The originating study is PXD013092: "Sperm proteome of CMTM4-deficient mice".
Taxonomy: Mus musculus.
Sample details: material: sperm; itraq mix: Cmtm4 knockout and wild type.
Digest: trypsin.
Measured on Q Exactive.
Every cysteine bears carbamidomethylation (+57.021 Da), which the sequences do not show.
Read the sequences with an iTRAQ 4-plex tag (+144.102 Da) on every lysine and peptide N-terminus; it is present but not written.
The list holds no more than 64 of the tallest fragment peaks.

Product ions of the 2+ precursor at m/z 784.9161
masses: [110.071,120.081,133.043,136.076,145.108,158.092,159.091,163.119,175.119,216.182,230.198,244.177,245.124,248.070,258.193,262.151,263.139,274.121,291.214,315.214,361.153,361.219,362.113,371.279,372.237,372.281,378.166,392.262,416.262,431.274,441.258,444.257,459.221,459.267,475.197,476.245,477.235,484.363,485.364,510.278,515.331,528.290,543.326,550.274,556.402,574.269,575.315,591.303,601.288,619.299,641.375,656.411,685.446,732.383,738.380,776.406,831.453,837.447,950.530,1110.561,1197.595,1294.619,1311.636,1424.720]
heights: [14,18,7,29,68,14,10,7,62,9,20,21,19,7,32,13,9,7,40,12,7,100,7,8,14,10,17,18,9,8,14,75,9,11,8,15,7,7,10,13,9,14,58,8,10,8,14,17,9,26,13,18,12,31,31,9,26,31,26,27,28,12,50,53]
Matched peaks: 175.119 [y1], 262.151 [y2], 361.219 [y3], 476.245 [y4], 575.315 [y5], 738.380 [y6], 837.447 [y7], 950.530 [y8], 1110.561 [y9], 1197.595 [y10], 1311.636 [y11], 258.193 [b1], 372.237 [b2], 459.267 [b3], 619.299 [b4], 732.383 [b5], 831.453 [b6], 158.092 [y1-17], 245.124 [y2-17], 459.221 [y4-17], 1294.619 [y11-17], 441.258 [b3-18], 601.288 [b4-18], 230.198 [a1], 431.274 [a3], 591.303 [a4], 776.406 [prec-17^2], 248.070 [internal SC], 263.139 [internal VY], 274.121 [internal CL], 361.153 [internal SCL], 362.113 [internal NSC], 378.166 [internal YVD], 475.197 [internal NSCL], 477.235 [internal VYVD], 133.043 [immonium C(cam)], 136.076 [immonium Y], 145.108 [whole tag]
Best hit: LNSCLVYVDVSR - 0.99
Mods: only the fixed ones
Molecular formula: C65[13C]3H113N18[15N]O21S
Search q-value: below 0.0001
From protein: Leucine rich repeat containing 74A (Lrrc74a, A0A1Y7VMD6)
Order taken from the database: none